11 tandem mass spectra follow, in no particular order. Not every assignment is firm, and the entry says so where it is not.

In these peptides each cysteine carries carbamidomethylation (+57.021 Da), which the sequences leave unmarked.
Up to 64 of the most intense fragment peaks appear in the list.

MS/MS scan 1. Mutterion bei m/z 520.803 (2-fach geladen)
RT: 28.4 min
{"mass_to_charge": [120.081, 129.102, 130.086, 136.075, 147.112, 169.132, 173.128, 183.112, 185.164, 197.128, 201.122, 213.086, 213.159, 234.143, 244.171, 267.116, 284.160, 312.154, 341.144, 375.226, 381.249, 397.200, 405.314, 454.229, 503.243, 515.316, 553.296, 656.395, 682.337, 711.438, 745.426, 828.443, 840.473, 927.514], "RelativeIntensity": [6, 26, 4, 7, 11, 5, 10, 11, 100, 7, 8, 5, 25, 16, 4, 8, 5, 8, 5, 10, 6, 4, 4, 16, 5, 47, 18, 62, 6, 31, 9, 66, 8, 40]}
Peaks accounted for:
147.112	y1
375.226	y3
656.395	y6
828.443	y8
927.514	y9
213.159	b2
553.296	b6
129.102	y1-H2O
130.086	y1-NH3
185.164	a2
213.086	internal-DP
341.144	internal-GDPA
381.249	internal-PALV
Peptide: IVGDPALVEK
Match confidence: 0.99
Lower-ranked matches: none
Measured neutral mass: 1039.591 Da
Order taken from the database: G3-D4, P5-A6, V8-E9

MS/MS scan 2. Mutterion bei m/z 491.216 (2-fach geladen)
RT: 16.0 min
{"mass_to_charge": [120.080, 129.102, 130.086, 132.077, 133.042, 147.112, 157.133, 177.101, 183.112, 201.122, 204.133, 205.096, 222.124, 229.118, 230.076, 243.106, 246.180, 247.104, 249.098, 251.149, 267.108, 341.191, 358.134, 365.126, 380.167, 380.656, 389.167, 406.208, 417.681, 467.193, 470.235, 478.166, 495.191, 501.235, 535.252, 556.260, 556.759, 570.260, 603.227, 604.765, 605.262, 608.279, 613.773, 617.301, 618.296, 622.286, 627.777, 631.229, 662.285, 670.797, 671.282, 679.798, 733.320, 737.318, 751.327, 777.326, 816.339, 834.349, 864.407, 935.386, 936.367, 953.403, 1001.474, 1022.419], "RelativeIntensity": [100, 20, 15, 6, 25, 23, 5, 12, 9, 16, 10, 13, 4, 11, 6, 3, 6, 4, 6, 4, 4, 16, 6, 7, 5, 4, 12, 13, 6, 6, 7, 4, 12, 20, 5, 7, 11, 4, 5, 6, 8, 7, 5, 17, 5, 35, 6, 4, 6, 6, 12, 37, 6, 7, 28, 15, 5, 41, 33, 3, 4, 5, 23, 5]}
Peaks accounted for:
147.112	y1
204.133	y2
341.191	y3
470.235	y4
617.301	y5
777.326	y6
389.167	y6^2
834.349	y7
417.681	y7^2
205.096	b2
365.126	b3
129.102	y1-H2O
130.086	y1-NH3
380.167	y6-H2O^2
380.656	y6-NH3^2
816.339	y7-H2O
177.101	a2
120.080	Imm-F
133.042	Imm-C(cam)
Peptide: FGCFEHGK
Match confidence: 0.99
Lower-ranked matches: none
Measured neutral mass: 980.417 Da
Order taken from the database: none

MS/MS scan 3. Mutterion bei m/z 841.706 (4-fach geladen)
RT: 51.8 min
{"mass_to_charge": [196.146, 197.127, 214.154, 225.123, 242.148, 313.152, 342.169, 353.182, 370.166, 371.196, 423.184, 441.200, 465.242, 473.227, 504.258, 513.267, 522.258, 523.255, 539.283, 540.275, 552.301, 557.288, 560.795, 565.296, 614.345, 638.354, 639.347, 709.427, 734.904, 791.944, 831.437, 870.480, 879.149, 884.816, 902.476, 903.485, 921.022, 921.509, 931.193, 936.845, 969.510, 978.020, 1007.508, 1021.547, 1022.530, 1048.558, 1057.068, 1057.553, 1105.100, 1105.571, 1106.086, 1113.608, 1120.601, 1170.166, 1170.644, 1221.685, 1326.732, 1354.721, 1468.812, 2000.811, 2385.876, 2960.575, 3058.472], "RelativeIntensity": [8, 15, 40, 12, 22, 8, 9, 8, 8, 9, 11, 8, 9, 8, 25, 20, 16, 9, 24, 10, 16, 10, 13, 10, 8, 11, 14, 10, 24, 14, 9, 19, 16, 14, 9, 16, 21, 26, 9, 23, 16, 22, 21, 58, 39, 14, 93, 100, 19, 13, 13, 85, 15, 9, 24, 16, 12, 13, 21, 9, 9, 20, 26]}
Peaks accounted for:
831.437	y8
902.476	y9
1468.812	y14
734.904	y14^2
870.480	y17^2
921.022	y18^2
614.345	y18^3
978.020	y19^2
1021.547	y20^2
1057.068	y21^2
1113.608	y22^2
1170.166	y23^2
1354.721	y27^2
903.485	y27^3
242.148	b2
371.196	b3
557.288	b5
342.169	y3-NH3
969.510	y19-NH3^2
1048.558	y21-NH3^2
1105.100	y22-NH3^2
225.123	b2-NH3
353.182	b3-H2O
441.200	b4-NH3
539.283	b5-H2O
540.275	b5-NH3
638.354	b6-H2O
639.347	b6-NH3
1007.508	b10-H2O
1120.601	b11-H2O
214.154	a2
313.152	internal-PNT
Peptide: QIESVVGPNTIIASNTSALPIKDIAAASSRPDK
Match confidence: 0.90
Lower-ranked matches: none
Measured neutral mass: 3362.795 Da
Order taken from the database: Q1-I2, S4-V5, G7-T10, S17-L19, P20-I24, A26-K33

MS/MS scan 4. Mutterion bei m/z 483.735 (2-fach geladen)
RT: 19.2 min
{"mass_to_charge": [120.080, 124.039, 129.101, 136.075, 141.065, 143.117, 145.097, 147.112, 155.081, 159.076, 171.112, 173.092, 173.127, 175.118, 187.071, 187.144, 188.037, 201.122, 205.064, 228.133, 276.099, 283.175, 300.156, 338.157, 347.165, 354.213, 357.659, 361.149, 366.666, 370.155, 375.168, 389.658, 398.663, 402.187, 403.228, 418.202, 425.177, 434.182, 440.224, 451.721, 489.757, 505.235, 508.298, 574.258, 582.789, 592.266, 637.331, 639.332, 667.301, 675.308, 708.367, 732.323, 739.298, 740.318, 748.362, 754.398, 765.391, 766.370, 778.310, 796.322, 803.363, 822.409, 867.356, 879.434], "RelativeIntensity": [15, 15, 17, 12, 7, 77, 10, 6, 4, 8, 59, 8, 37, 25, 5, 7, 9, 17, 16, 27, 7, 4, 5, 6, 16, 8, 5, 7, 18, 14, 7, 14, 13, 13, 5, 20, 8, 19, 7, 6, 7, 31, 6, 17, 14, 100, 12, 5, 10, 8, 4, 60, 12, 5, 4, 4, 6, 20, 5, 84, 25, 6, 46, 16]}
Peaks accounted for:
175.118	y1
403.228	y3
637.331	y5
765.391	y6
879.434	y7
440.224	y7^2
748.362	y6-NH3
120.080	Imm-F
Peptide: SNQSFIDR
Match confidence: 0.90
Lower-ranked matches: none
Measured neutral mass: 965.455 Da
Order taken from the database: S4-F5, I6-D7

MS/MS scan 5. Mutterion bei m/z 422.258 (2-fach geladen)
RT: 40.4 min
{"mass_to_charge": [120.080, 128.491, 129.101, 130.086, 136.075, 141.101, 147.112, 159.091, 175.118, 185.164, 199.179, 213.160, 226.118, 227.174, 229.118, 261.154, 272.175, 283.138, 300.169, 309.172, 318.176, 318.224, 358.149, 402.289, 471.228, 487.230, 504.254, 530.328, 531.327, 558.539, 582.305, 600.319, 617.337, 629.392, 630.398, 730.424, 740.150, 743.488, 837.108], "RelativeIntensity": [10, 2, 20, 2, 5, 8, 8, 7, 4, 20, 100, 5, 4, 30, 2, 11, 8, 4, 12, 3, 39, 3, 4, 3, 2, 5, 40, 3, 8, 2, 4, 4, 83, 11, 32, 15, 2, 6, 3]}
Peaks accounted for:
147.112	y1
261.154	y2
318.176	y3
504.254	y4
617.337	y5
309.172	y5^2
730.424	y6
227.174	b2
129.101	y1-H2O
130.086	y1-NH3
487.230	y4-NH3
199.179	a2
272.175	internal-LW-CO
300.169	internal-LW
358.149	internal-WGN
159.091	Imm-W
Peptide: LILWGNK
Match confidence: 0.99
Lower-ranked matches: none
Measured neutral mass: 842.501 Da
Order taken from the database: none

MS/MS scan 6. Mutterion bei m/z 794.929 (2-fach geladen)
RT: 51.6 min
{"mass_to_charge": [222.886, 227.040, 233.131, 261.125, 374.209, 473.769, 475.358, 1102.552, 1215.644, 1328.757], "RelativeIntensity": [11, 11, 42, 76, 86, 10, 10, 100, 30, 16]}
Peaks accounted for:
1102.552	y10
1215.644	y11
261.125	b2
374.209	b3
233.131	a2
Peptide: M(ox)ILLPEDVDLTSVK
Match confidence: 0.60
Lower-ranked matches: none
Measured neutral mass: 1587.843 Da

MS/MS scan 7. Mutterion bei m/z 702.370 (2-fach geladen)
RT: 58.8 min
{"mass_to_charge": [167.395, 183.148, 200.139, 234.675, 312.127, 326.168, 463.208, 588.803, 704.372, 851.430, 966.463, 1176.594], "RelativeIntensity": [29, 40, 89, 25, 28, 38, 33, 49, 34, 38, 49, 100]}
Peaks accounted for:
704.372	y6
851.430	y7
966.463	y8
1176.594	y10
588.803	y10^2
200.139	a2
326.168	internal-PLD
Peptide: NIPLDFADFPVR
Match confidence: 0.90
Lower-ranked matches: none
Measured neutral mass: 1402.725 Da
Order taken from the database: N1-I2, P3-L4, A7-R12

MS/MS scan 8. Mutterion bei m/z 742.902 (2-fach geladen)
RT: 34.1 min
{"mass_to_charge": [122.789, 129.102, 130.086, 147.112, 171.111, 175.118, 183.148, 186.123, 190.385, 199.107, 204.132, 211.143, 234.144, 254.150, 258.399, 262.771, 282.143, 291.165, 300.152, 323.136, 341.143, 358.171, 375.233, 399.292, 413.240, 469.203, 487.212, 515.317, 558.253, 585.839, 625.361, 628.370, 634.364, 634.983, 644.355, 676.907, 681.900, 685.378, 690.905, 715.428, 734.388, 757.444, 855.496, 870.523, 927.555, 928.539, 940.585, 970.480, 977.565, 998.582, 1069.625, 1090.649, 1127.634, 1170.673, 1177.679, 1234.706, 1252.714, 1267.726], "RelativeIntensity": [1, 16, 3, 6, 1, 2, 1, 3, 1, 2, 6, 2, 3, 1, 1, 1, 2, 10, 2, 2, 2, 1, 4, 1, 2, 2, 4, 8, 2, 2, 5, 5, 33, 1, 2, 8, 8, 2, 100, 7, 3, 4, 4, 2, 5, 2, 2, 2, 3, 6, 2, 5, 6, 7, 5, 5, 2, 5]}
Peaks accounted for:
147.112	y1
234.144	y2
515.317	y5
644.355	y6
757.444	y7
870.523	y8
927.555	y9
998.582	y10
1127.634	y11
628.370	y12^2
685.378	y13^2
358.171	b3
487.212	b4
558.253	b5
970.480	b9
129.102	y1-H2O
130.086	y1-NH3
341.143	b3-NH3
469.203	b4-H2O
734.388	p-NH3^2
413.240	internal-GILE
Peptide: DNKEAGILEPALSK
Match confidence: 0.99
Lower-ranked matches: none
Measured neutral mass: 1483.789 Da
Order taken from the database: P10-L12

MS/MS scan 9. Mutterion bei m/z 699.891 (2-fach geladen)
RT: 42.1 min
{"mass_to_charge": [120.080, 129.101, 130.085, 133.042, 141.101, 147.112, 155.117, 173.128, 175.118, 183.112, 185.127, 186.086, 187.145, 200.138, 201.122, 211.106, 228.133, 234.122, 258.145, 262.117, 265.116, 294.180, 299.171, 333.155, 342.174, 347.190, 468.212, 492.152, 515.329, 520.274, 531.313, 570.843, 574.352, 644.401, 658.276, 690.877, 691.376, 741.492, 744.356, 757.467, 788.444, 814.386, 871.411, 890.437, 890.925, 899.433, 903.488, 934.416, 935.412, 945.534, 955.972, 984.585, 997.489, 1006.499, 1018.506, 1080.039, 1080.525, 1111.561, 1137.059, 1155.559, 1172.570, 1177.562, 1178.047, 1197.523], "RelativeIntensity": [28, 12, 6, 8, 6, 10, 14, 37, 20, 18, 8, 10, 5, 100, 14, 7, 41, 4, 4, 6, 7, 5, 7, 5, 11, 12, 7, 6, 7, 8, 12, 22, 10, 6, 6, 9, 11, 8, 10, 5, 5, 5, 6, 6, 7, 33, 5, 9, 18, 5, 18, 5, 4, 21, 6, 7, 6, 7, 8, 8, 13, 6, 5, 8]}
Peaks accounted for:
175.118	y1
515.329	y5
741.492	y7
984.585	y9
570.843	y10^2
658.276	b5
1111.561	b10
690.877	p-H2O^2
691.376	p-NH3^2
Peptide: (ac)-TDRNELIGVAIR
Match confidence: 0.90
Lower-ranked matches: none
Measured neutral mass: 1397.767 Da
Order taken from the database: T1-D2, N4-E5, G8-A10

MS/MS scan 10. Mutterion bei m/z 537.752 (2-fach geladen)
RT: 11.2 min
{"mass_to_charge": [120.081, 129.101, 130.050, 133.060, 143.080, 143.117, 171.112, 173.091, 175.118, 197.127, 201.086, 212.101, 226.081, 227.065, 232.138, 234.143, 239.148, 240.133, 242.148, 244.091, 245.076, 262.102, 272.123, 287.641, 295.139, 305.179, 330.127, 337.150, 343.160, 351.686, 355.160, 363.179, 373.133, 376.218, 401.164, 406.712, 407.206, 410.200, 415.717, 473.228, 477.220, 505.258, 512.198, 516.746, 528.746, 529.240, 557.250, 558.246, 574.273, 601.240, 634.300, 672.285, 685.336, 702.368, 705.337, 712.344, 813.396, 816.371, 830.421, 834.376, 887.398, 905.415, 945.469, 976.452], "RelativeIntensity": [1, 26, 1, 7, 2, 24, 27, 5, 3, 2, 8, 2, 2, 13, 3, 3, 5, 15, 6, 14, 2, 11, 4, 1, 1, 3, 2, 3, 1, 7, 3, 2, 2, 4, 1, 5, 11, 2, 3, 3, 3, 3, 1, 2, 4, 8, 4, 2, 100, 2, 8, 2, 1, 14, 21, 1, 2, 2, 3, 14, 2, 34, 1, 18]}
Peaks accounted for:
175.118	y1
232.138	y2
363.179	y3
477.220	y4
574.273	y5
287.641	y5^2
702.368	y6
351.686	y6^2
830.421	y7
415.717	y7^2
473.228	y8^2
130.050	b1
245.076	b2
373.133	b3
557.250	y5-NH3
685.336	y6-NH3
813.396	y7-NH3
407.206	y7-NH3^2
227.065	b2-H2O
528.746	p-H2O^2
529.240	p-NH3^2
Peptide: (ac)-SDQKPNMGR
Match confidence: 0.99
Lower-ranked matches: none
Measured neutral mass: 1073.489 Da
Order taken from the database: none

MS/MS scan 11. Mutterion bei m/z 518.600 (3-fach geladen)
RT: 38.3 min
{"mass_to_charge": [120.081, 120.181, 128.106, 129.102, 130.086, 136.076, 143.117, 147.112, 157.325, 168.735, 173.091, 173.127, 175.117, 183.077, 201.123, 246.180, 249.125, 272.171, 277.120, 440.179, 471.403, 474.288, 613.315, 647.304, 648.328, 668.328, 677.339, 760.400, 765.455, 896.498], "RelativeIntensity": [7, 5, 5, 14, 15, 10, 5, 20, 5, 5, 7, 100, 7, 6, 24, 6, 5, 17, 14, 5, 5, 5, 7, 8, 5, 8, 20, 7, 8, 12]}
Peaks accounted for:
147.112	y1
246.180	y2
474.288	y4
765.455	y6
896.498	y7
677.339	y11^2
201.123	b2
129.102	y1-H2O
130.086	y1-NH3
668.328	y11-H2O^2
173.127	a2
136.076	Imm-Y
Peptide: TVEAEQMYKDIVK
Match confidence: 0.99
Lower-ranked matches: none
Measured neutral mass: 1552.778 Da
Order taken from the database: T1-V2, E3-Q6, Y8-K9, D10-I11

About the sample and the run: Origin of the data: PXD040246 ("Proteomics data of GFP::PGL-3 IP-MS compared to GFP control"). The sample is from Caenorhabditis elegans. Immunoprecipitation-mass spectrometry was used to identify protein components of PGL granules in heat-stressed Caenorhabditis elegans embryos. GFP::PGL-3 was pulled down with GFP-Trap beads from extracts of embryos grown at 26 °C and compared with a GFP-only control pull-down. The sample: material: embryos; treatment: heat stress (26 °C); extract: GFP-Trap immunoprecipitation. Proteolysis: trypsin. Fragment spectra were generated by HCD and measured on Orbitrap Exploris 480.